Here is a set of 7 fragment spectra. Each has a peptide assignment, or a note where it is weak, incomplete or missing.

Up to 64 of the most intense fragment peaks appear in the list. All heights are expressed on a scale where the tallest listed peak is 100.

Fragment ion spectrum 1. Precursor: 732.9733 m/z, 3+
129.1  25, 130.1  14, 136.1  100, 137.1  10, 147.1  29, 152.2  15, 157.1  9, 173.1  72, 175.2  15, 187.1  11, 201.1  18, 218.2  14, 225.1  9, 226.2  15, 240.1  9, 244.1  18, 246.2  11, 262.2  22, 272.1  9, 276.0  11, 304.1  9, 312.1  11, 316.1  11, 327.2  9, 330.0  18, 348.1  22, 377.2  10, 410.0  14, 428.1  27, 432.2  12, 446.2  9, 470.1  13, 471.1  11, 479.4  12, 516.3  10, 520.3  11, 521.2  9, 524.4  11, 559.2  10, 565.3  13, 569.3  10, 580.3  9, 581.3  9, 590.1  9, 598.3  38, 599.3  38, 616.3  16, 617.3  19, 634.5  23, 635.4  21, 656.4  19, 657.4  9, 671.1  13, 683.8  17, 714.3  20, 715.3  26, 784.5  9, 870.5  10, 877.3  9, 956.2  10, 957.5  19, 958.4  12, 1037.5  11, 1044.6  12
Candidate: unassigned

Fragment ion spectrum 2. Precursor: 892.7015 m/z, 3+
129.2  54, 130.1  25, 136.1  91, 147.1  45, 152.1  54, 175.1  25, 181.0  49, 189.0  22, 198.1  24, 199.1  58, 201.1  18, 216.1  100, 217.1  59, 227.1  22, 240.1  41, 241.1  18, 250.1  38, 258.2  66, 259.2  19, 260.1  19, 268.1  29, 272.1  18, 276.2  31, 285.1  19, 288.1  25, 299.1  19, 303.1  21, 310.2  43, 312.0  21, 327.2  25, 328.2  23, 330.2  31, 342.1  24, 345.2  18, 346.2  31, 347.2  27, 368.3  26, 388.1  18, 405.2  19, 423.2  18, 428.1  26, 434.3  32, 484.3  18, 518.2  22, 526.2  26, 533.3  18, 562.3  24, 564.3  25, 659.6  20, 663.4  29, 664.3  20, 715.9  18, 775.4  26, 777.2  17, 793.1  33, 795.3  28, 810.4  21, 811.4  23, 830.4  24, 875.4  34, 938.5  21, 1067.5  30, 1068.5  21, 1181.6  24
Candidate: SQSEEQSEASS[+79.9663]EHLEQFTQSAEK, 35%; or SQSEEQSEAS[+79.9663]SEHLEQFTQSAEK, 30%; or SQSEEQS[+79.9663]EASSEHLEQFTQSAEK, 30%
Peak identities (best match):
- y1-18, 129.2
- y1, 147.1
- b2-18, 198.1
- b2-17, 199.1
- b2, 216.1
- y2-18, 258.2
- y2, 276.2
- b3-18, 285.1
- b3, 303.1
- y3-17, 330.2
- y3, 347.2
- y4, 434.3
- y5, 562.3
- y11^2, 659.6
- y6, 663.4
- y7, 810.4
- y8, 938.5
- y9, 1067.5
- y9+i, 1068.5

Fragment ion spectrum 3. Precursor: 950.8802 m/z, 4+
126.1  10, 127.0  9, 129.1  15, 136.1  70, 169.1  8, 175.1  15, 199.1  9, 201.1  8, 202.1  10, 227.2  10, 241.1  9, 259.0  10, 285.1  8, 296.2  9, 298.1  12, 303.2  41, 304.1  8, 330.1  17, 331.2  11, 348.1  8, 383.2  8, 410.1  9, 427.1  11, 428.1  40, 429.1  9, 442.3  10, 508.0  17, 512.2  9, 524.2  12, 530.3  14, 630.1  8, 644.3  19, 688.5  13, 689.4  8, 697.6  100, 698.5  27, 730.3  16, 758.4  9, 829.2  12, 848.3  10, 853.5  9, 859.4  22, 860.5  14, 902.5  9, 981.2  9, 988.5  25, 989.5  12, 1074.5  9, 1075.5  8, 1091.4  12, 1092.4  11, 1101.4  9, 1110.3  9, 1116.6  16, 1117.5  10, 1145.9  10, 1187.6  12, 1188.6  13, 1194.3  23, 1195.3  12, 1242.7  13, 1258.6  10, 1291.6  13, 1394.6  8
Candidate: NST[+79.9663]PS[+79.9663]EPDSGQGPPAEEEEGEEEAAKEEAEAQGVR, 35%; or NSTPS[+79.9663]EPDS[+79.9663]GQGPPAEEEEGEEEAAKEEAEAQGVR, 30%; or NST[+79.9663]PSEPDS[+79.9663]GQGPPAEEEEGEEEAAKEEAEAQGVR, 30%
Peak identities (best match):
- y1, 175.1
- b2, 202.1
- b3-98, 285.1
- y3, 331.2
- b3, 383.2
- y4-17, 442.3
- y5, 530.3
- b5-17 or y12^2, 630.1
- y19^3, 697.6
- y7, 730.3
- y8, 859.4
- y8+i, 860.5
- y18^2, 981.2
- y9, 988.5
- y9+i, 989.5
- y20^2, 1110.3
- y10, 1116.6
- y10+i, 1117.5
- y11, 1187.6
- y22^2, 1194.3
- y23^2, 1242.7
- y12, 1258.6

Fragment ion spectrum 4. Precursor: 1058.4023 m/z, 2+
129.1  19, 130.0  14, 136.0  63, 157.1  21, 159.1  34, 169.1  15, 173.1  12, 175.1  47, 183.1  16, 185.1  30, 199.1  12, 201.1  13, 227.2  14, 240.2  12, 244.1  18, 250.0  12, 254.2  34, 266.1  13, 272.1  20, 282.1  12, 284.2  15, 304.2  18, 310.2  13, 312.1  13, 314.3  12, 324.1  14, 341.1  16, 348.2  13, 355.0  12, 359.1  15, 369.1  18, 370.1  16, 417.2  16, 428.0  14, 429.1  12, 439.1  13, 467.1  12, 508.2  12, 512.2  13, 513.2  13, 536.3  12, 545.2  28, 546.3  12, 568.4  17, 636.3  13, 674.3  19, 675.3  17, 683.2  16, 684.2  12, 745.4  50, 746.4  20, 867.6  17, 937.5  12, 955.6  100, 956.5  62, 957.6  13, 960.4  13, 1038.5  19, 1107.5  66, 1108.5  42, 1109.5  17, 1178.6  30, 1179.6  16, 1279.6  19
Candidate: SPS[+79.9663]DS[+79.9663]STAST[+79.9663]PIAEQIER, 15%; or SPS[+79.9663]DSST[+79.9663]AST[+79.9663]PIAEQIER, 15%; or SPS[+79.9663]DSSTAS[+79.9663]T[+79.9663]PIAEQIER, 10%; or SPS[+79.9663]DSS[+79.9663]TAST[+79.9663]PIAEQIER, 10%
Peak identities (best match):
- a2 or y1-18, 157.1
- y1, 175.1
- b2, 185.1
- b3-98, 254.2
- y2, 304.2
- a3, 324.1
- b4-98, 369.1
- y3, 417.2
- a4, 439.1
- b4, 467.1
- y4, 545.2
- y4+i, 546.3
- y5, 674.3
- y6, 745.4
- y6+i, 746.4
- y8-18, 937.5
- y8, 955.6
- y8+i, 956.5
- y9-98, 1038.5

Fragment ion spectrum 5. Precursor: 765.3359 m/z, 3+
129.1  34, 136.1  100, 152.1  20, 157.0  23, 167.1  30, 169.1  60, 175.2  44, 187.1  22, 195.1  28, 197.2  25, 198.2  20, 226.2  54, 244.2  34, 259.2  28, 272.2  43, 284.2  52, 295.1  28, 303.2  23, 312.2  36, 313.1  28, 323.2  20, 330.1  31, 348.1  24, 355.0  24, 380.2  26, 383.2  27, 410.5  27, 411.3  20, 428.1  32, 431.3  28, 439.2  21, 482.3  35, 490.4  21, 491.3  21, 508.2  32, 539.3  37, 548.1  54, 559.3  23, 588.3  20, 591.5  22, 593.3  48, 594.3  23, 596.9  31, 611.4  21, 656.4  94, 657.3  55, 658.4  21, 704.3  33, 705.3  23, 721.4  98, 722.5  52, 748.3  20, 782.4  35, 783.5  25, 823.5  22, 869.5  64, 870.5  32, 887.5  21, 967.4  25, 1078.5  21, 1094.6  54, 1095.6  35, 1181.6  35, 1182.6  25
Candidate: LS[+79.9663]PQGQQPVSPQSGS[+79.9663]PQQQR, 65%; or LSPQGQQPVS[+79.9663]PQSGS[+79.9663]PQQQR, 30%
Peak identities (best match):
- y2^2, 152.1
- y1, 175.2
- y2, 303.2
- y3, 431.3
- y4, 559.3
- y11-98^2 or b11-18^2, 591.5
- b6-98, 593.3
- b6-98+i, 594.3
- y10^2, 596.9
- y5, 656.4
- b7-98, 721.4
- b7-98+i, 722.5
- y7-98, 782.4
- y6, 823.5
- y8-98, 869.5
- y8-98+i, 870.5
- y8, 967.4
- y9-17, 1078.5

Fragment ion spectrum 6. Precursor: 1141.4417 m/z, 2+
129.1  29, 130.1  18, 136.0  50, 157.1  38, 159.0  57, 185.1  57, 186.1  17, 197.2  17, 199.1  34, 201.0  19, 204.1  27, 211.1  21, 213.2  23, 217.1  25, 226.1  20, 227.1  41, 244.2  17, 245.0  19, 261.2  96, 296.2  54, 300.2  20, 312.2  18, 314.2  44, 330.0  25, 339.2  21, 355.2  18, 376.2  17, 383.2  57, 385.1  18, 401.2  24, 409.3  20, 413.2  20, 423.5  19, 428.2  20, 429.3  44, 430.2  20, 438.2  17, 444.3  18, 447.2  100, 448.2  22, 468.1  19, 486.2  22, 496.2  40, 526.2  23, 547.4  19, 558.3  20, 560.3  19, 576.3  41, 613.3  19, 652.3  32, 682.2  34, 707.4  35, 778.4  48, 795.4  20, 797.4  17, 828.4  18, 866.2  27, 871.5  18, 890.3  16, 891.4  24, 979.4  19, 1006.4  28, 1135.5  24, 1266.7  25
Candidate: SPESLS[+79.9663]S[+79.9663]PAMEDLAMEWGGK, 80%; or SPES[+79.9663]LSS[+79.9663]PAMEDLAMEWGGK, 15%
Peak identities (best match):
- y1-18, 129.1
- a2, 157.1
- Imm-W, 159.0
- b2, 185.1
- y2, 204.1
- y3-17, 244.2
- y3, 261.2
- b3-18, 296.2
- b3, 314.2
- b4-18, 383.2
- b4, 401.2
- y4-18, 429.3
- y4, 447.2
- y4+i, 448.2
- a5, 486.2
- b5-18, 496.2
- y5-18, 558.3
- y5, 576.3
- y6, 707.4
- y7, 778.4
- y8, 891.4
- y9, 1006.4
- y10, 1135.5
- y11, 1266.7

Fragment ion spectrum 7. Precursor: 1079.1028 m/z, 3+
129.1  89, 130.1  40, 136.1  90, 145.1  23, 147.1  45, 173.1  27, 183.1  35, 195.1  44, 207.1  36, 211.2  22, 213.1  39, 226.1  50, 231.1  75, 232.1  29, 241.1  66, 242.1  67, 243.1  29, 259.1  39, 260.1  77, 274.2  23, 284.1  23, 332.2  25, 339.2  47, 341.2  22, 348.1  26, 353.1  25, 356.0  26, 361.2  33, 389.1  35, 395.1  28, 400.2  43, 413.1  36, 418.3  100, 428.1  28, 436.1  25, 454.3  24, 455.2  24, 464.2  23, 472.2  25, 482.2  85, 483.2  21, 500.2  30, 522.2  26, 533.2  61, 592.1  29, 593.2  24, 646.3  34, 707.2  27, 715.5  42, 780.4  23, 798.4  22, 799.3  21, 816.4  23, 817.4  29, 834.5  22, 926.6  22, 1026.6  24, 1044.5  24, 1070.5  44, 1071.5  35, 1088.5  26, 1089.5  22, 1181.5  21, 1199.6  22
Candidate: no peptide assigned

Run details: The sample under study is from Mus musculus. The mass spectrometer used for acquisition was Orbitrap Fusion Lumos. MS2 resolution: low (0.5 m/z tolerance).